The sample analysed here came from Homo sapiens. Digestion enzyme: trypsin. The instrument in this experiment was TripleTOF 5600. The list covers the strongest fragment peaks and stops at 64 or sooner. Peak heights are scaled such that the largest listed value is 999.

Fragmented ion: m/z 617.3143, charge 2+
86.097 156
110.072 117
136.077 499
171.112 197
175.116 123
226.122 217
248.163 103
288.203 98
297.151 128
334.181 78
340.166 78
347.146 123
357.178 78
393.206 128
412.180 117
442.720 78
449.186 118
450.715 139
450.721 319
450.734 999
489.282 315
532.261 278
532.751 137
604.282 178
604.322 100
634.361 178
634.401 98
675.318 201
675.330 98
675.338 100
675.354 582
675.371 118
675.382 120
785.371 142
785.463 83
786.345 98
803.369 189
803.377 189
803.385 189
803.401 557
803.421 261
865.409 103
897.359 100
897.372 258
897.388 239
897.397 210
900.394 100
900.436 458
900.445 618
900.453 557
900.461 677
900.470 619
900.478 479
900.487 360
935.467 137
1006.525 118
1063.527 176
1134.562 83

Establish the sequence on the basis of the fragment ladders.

The 2+ precursor ion, m/z 617.3143, has neutral mass 1232.614 Da.

y ladder, starting at 19.018 for water plus a proton, read from the C-terminus:
y1 175.116: +156.098 = R
y2 288.203: +113.087 = L/I
y4 489.282: +201.079 = tentatively N + S, order unknown
y6 675.338: +186.056 = tentatively A + D, or E + G, order unknown
y7 803.401: +128.063 = Q
y8 900.453: +97.052 = P
y9 1063.527: +163.074 = Y
y10 1134.562: +71.035 = A
Step from the final y ion to the whole peptide (MH+): 99.06 = V

b ions read from the N-terminal end; the starting point is a proton (1.007):
b2 171.112: +170.105 = tentatively A + V, or G + L/I, order unknown
b3 334.181: +163.069 = Y

Together the steps give VAYPQ[186.056][201.079]LR, with each open stretch written as its mass. Leu and Ile weigh the same, so both are written L.

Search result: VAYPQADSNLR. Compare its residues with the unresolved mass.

186.056 Da is AD, whose residues add up to 186.064.
201.079 Da is SN, whose residues add up to 201.075.
Whole peptide: calculated 1232.615 Da, measured 1232.614.

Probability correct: 0.99
Assignments: 175.116 (y1+), 288.203 (y2+), 489.282 (y4+), 675.338 (y6+), 803.401 (y7+), 900.453 (y8+), 450.734 (y8++), 1063.527 (y9+), 532.261 (y9++), 1134.562 (y10+), 171.112 (b2+), 334.181 (b3+), 393.206 (y7-H2O++), 412.180 (internal PQAD), 86.097 (Imm-L/I), 136.077 (Imm-Y)